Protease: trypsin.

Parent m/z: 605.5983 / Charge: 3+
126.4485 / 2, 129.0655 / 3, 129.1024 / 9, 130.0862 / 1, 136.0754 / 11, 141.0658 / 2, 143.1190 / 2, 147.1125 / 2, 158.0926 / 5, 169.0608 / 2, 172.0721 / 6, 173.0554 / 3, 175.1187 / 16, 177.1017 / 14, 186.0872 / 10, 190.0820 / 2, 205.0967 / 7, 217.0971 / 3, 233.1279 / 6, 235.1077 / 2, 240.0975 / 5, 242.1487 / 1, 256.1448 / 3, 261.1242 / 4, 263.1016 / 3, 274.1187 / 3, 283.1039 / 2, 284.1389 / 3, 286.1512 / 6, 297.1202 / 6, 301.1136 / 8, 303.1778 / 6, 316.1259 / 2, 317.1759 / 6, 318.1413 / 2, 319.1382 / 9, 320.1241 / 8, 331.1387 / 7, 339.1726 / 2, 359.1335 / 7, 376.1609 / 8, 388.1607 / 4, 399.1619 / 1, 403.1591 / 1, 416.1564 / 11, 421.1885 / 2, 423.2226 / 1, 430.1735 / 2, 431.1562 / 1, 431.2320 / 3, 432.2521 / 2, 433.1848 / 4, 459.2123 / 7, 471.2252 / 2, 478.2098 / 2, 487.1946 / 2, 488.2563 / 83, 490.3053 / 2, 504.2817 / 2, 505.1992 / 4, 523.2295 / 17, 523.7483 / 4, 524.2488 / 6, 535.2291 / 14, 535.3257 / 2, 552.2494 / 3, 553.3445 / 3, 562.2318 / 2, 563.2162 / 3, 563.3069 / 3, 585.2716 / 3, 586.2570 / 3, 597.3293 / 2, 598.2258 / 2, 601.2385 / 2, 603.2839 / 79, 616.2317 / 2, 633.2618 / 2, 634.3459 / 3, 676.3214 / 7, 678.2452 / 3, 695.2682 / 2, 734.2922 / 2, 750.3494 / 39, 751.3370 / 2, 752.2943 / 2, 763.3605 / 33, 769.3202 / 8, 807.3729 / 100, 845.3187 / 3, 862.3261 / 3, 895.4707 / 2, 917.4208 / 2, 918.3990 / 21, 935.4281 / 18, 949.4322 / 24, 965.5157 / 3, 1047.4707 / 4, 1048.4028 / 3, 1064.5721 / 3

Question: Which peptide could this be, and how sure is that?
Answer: {"GGFNGFDGQQGFDGQQR": "99%"}

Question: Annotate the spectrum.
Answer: y1-NH3 158.0926, internal NG 172.0721, internal DG 173.0554, y1 175.1187, internal GF-CO 177.1017, internal GQ 186.0872, internal GF 205.0967, internal FD-CO 235.1077, internal FD 263.1016, y2-NH3 286.1512, internal DGQ 301.1136, y2 303.1778, internal GFN 319.1382, internal GFD 320.1241, b4-NH3 359.1335, b4 376.1609, b5-NH3 416.1564, y3 431.2320, b5 433.1848, y8-H2O^2 459.2123, y4-NH3 471.2252, y4 488.2563, y10-NH3^2 552.2494, b6-H2O 562.2318, b6-NH3 563.2162, y5-H2O 585.2716, y5-NH3 586.2570, y5 603.2839, b7-NH3 678.2452, b7 695.2682, b8-H2O 734.2922, y6 750.3494, b8 752.2943, y7 807.3729, y8-H2O 917.4208, y8-NH3 918.3990, y8 935.4281, b11-NH3 1048.4028

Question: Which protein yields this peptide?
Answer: RRM domain-containing protein (SMACR_07818, A0A8S8ZTG4), residues 338 to 354.